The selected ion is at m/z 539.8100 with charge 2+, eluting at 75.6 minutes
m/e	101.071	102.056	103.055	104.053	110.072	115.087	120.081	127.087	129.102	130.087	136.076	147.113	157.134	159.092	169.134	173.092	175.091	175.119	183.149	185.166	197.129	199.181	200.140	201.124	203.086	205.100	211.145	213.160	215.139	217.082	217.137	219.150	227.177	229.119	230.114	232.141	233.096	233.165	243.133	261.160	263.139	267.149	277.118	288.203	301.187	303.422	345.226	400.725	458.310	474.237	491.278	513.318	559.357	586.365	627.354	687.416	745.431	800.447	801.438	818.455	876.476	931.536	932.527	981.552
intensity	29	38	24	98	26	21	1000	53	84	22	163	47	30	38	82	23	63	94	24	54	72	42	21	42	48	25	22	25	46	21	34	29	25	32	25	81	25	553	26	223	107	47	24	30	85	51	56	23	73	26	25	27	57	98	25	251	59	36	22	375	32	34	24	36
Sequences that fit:
1. FLMTQLIGR | firm
Chemical formula: C49H83N13O12S; Monoisotopic mass: 1077.6005 Da; Precursor mass error: +4.6 ppm; Matched intensity: 64%; Species: Mus musculus; Measured neutral mass: 1077.605 Da
Marked peaks: {"imm Q": 101.07, "imm M": 104.05, "imm F": 120.08, "y1": 175.12, "int. LI-CO": 199.18, "int. MT-CO": 205.10, "int. LI": 227.18, "int. TQ": 230.11, "y2": 232.14, "int. MT": 233.10, "a2": 233.17, "b2": 261.16, "y3": 345.23, "y7-H2O++": 400.73, "y4": 458.31, "int. LMTQ": 474.24, "y5": 586.37, "y6": 687.42, "y7-H2O": 800.45, "y7-NH3": 801.44, "y7": 818.46, "y8": 931.54}

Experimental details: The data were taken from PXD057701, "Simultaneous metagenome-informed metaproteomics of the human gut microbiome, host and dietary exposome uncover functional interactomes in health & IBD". Organisms in this study: Homo sapiens and Mus musculus. Proteolytic enzyme: trypsin. Dissociation method: HCD.